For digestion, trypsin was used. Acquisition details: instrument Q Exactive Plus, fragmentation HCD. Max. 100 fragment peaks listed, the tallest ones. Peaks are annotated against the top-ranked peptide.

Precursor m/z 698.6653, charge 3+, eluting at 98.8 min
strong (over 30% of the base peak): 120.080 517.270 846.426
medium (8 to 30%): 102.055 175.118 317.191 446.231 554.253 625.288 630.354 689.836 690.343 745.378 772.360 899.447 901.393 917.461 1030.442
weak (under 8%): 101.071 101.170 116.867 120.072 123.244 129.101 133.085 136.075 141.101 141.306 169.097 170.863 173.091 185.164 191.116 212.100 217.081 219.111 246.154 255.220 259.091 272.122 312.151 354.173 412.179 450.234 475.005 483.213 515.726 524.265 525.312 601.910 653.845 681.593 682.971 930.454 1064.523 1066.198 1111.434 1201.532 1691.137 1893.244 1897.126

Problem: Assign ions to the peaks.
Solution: y1 +R (175.118), y2 +A (246.154), y3 +A (317.191), y4 +E (446.231), y5 +A (517.270), y6 +L (630.354), y7 +D (745.378), y8 +T (846.426), y9 +A (917.461), y10 +F (1064.523), b2 +AP (169.097), b4 +NA (354.173), b5 +E (483.213), b6 +A (554.253), b7 +A (625.288), b8 +F (772.360), b9 +E (901.393), b10 +E (1030.442), y9-H2O (899.447), y9-H2O^2 (450.234), a2 (141.101), int(AT) (173.091), int(AF-CO) (191.116), int(PN) (212.100), int(TD) (217.081), int(AF) (219.111), int(EE) (259.091), int(AEA) (272.122), int(PNAE) (412.179), Imm-E (102.055), Imm-F (120.080)

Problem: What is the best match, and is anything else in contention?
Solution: APNAEAAFEEFATDLAEAAR (firm)

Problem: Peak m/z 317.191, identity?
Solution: The peak at m/z 317.191 is assigned to y3, which represents the last 3 residues (AAR), charge 1+.